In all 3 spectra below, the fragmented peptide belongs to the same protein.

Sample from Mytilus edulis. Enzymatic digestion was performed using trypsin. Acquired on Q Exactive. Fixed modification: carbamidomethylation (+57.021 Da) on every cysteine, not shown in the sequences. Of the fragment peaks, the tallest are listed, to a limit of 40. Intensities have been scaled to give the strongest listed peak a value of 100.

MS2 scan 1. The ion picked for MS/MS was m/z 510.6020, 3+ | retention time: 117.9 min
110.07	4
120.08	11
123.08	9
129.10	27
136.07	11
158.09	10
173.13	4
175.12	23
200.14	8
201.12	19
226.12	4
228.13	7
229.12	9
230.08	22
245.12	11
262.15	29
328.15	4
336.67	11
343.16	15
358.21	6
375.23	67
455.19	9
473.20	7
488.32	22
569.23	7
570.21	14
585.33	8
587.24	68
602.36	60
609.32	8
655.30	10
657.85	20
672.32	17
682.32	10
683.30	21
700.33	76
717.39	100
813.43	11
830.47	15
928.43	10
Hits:
#1 DGDKGNILDNLLSR (prob. 99%)
Interpreted peaks: 717.39 y6, 700.33 b7, 587.24 b6, 375.23 y3, 602.36 y5, 262.15 y2, 175.12 y1, 488.32 y4, 230.08 int DN, 683.30 b7-NH3, 201.12 int LS, 672.32 a7, 830.47 y7, 343.16 int LDN, 570.21 b6-NH3, 245.12 y2-NH3, 158.09 y1-NH3, 928.43 b9, 455.19 b5-H2O, 229.12 int LD, 585.33 y5-NH3, 200.14 int NI-CO, 228.13 int NI, 569.23 b6-H2O, 358.21 y3-NH3, 173.13 int LS-CO

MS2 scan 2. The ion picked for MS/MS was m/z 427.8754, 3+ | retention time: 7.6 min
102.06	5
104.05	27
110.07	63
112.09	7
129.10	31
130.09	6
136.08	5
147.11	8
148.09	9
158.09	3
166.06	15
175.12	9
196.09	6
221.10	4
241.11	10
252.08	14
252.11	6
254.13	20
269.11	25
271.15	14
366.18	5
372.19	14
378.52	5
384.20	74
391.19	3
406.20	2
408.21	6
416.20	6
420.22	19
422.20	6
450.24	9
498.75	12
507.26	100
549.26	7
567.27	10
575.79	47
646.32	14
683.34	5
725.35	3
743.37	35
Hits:
#1 MHNRPPEGTSR (prob. 99%)
Interpreted peaks: 507.26 y9²⁺, 384.20 y10³⁺, 110.07 imm. H, 575.79 y10²⁺, 743.37 y7, 104.05 imm. M, 269.11 b2, 420.22 y4, 271.15 int NR, 646.32 y6, 372.19 y7²⁺, 498.75 y9-NH3²⁺, 567.27 y10-NH3²⁺, 241.11 a2, 175.12 y1, 450.24 y8²⁺, 112.09 imm. R-NH3, 549.26 y5, 422.20 precursor-NH3³⁺, 252.11 int HN, 408.21 int HNR, 102.06 imm. E, 158.09 y1-NH3

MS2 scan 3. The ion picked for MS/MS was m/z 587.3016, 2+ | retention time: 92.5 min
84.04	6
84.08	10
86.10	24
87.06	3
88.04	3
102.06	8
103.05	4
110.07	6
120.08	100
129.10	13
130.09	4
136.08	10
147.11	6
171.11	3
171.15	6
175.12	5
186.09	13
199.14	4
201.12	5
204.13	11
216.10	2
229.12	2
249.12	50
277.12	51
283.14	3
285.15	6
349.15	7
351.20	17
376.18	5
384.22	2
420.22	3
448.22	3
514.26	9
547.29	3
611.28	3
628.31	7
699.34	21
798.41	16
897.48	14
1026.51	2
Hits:
#1 FEVVANYFGK (prob. 99%)
Interpreted peaks: 120.08 imm. F, 277.12 b2, 249.12 a2, 699.34 y6, 351.20 y3, 798.41 y7, 897.48 y8, 129.10 y1-H2O, 186.09 int AN, 204.13 y2, 136.08 imm. Y, 84.08 imm. K-NH3, 514.26 y4, 102.06 imm. E, 628.31 y5, 349.15 int ANY, 147.11 y1, 285.15 int VAN, 171.15 int VV-CO, 84.04 imm. E-H2O, 201.12 int EV-CO, 376.18 b3, 130.09 y1-NH3, 199.14 int VV, 171.11 int VA, 448.22 int VANY, 87.06 imm. N, 611.28 y5-NH3, 384.22 int VVAN, 229.12 int EV, 1026.51 y9

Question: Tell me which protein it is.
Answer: Guanylate cyclase (MEDL_48996, A0A8S3TZ56).

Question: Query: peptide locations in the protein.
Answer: FEVVANYFGK (404-413), MHNRPPEGTSR (707-717), DGDKGNILDNLLSR (806-819).

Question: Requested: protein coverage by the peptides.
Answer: 35 of 1066 amino acid residues (3%).